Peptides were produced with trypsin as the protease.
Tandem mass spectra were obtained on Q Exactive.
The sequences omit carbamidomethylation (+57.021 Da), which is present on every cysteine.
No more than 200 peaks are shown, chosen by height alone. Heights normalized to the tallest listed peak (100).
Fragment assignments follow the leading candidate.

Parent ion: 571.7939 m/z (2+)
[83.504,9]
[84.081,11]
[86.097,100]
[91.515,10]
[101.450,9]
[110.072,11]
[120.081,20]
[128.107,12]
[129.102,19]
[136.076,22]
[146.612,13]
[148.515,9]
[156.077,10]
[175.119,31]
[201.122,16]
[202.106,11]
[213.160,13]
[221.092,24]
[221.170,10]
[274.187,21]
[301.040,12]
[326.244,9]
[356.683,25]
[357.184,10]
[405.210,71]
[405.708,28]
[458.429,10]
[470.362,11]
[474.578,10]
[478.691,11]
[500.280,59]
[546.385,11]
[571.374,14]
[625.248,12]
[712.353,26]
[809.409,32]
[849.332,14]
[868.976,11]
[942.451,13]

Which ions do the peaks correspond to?
175.119 y1, 500.280 y4, 712.353 y6, 356.683 y6(2+), 809.409 y7, 405.210 y7(2+), 221.092 b2, 86.097 L/I immonium, 136.076 Y immonium, 357.184 y6(2+) isotope, 405.708 y7(2+) isotope

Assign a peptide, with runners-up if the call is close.
YGLPPDPVER
Estimated confidence: firm

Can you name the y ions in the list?
y1, y4, y6 and y7.

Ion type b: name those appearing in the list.
b2.

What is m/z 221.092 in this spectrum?
The ion observed at m/z 221.092 is b2. It represents the first 2 residues (YG), charge 1+.

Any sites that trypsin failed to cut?
None present.